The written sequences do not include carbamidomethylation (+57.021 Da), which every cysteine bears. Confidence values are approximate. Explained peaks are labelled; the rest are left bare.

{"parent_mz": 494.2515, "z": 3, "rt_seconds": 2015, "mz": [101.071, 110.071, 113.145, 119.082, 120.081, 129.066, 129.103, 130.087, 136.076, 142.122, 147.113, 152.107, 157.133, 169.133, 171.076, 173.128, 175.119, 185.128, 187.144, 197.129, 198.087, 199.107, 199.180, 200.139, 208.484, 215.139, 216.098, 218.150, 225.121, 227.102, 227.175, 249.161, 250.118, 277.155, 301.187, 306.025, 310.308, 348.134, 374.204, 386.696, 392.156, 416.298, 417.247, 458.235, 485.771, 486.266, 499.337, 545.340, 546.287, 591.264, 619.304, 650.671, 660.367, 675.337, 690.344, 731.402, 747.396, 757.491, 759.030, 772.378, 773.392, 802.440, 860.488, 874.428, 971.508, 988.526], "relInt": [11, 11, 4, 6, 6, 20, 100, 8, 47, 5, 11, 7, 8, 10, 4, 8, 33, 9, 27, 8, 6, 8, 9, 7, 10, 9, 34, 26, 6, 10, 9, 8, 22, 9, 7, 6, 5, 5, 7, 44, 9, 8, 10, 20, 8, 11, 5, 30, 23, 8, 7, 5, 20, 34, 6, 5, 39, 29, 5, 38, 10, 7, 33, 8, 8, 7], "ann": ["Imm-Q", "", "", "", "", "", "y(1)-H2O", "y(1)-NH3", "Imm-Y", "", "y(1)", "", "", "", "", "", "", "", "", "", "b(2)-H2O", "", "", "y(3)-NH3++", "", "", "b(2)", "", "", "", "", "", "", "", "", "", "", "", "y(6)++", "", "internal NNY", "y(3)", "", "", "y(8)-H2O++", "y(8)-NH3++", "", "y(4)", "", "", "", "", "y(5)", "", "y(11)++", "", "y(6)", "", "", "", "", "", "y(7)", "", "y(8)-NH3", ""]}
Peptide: TNNYQLSDELRK, 99%
PTMs: none
Monoisotopic mass: 1479.7318 Da
Precursor error: +0.6 ppm
Bond coverage: 8 of 11
Taxon: Homo sapiens
Measured neutral mass: 1479.733 Da
Order not shown by the fragments: N3-Q5, L10-R11

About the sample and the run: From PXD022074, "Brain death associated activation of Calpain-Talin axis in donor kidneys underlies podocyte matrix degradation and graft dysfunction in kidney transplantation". The analysed material came from Homo sapiens. Sample details: run type: fraction series; material: kidney cortex biopsy, pooled; fraction: gel slice 07. Proteins were subjected to digestion with trypsin. MS used: Q Exactive HF.